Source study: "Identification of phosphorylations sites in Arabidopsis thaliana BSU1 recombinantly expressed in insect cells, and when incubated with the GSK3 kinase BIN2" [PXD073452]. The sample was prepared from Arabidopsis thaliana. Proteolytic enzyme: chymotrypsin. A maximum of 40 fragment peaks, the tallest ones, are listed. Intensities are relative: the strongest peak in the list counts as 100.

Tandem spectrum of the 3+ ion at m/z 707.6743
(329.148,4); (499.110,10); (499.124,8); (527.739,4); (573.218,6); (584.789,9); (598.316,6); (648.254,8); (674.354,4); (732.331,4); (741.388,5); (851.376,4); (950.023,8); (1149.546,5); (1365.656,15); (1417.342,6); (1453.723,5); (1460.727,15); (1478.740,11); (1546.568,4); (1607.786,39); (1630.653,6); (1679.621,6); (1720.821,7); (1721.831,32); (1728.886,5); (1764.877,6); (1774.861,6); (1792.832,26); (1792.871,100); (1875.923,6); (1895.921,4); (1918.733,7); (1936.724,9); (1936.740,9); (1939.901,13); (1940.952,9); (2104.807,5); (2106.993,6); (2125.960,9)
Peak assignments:
* 329.148 = y2
* 527.739 = b9^2+
* 732.331 = b6
* 1149.546 = b10-18
* 1365.656 = b12
* 1460.727 = b13-18
* 1478.740 = b13
* 1607.786 = b14
* 1721.831 = b15
* 1764.877 = a16
* 1774.861 = b16-18
* 1792.871 = b16
* 1875.923 = b17-64
* 1939.901 = b17
Rank 1: M(ox)DRLAEAHNLPTIENAFY (prob. 90%)
Theoretical neutral mass: 2119.9997 Da
Precursor error: +0.7 ppm
Precursor neutral mass: 2120.001 Da
Termini: one end was not made by the enzyme